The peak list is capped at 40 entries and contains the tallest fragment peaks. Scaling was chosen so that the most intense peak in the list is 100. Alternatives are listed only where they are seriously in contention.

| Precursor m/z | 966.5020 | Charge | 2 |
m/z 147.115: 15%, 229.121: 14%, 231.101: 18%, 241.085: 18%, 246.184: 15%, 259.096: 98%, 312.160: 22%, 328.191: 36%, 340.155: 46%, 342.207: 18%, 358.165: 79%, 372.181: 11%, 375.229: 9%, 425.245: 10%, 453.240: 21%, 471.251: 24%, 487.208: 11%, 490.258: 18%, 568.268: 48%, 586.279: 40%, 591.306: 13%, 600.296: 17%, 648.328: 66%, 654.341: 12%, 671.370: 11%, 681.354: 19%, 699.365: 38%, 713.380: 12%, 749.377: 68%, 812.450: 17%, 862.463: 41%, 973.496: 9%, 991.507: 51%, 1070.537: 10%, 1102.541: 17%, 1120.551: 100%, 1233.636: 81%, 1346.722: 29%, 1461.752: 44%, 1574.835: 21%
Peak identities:
ion	m/z
y10	1120.55
b2	259.10
y11	1233.64
b3	358.17
y7	749.38
y6	648.33
y9	991.51
b5-H2O	568.27
b3-H2O	340.16
y13	1461.75
y8	862.46
b5	586.28
b6	699.37
int. VLD	328.19
y12	1346.72
b4	471.25
y14	1574.84
b4-H2O	453.24
b6-H2O	681.35
a2	231.10
b2-H2O	241.09
y4	490.26
int. EVL	342.21
b7	812.45
y10-H2O	1102.54
y2	246.18
y1	147.12
int. EV	229.12
y5	591.31
a6	671.37
int. LEE	372.18
b9	1070.54
y3	375.23
y9-H2O	973.50
Suggested sequence: EEVLDLLEELTGTDEVK, 99%
Formula: C83H138N18O34; Intensity explained: 93%; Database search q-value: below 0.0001; Organism: Carnobacterium divergens; Precursor neutral mass: 1930.989 Da; Order not fixed by the main ion series: none

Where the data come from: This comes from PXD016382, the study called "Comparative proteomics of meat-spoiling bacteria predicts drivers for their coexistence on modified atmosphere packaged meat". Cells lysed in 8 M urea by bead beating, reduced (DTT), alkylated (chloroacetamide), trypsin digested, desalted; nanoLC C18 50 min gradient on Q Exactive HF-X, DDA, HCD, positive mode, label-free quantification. The peptides come from proteins digested with trypsin. Fragmentation by HCD; spectra measured on Q Exactive HF-X.